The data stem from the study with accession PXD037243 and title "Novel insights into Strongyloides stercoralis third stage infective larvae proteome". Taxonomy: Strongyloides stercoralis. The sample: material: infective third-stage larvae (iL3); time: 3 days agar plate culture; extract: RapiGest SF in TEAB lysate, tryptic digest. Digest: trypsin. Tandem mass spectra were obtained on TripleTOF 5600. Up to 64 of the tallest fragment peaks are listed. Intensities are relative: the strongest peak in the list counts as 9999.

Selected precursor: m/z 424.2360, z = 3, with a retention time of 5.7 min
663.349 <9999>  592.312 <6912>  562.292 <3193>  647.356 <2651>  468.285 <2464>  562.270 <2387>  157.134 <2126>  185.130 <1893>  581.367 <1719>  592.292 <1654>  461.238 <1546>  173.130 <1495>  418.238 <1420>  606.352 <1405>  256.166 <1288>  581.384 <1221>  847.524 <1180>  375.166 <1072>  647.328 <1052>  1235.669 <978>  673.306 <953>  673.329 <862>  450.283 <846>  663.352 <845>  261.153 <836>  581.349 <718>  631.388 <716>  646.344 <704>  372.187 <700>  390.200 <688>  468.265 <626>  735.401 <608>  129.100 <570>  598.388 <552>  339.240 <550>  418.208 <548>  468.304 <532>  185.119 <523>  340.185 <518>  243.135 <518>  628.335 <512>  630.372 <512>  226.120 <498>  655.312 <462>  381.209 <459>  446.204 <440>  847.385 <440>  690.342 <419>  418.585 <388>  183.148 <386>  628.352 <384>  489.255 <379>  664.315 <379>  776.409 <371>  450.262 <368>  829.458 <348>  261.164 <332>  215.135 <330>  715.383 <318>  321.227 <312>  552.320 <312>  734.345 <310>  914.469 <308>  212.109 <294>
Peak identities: y2 = 261.153, y3 = 390.200, y4 = 461.238, y5 = 562.292, y6 = 690.342, b3 = 339.240, b4 = 468.285, b5 = 581.367, y3-H2O = 372.187, y6-NH3 = 673.306, y8-H2O = 914.469, b3-H2O = 321.227, prec-H2O(3+) = 418.238, internal PIE = 340.185
Potential peptides:
1) KPIEIQTAENK	firm
Chemical formula: C55H95N15O19
Share of listed intensity explained: 22%
From protein: Uncharacterized protein (A0A0K0ESQ8)
Observed mass: 1269.686 Da
Residues whose order the peaks leave open: K1-I3, N10-K11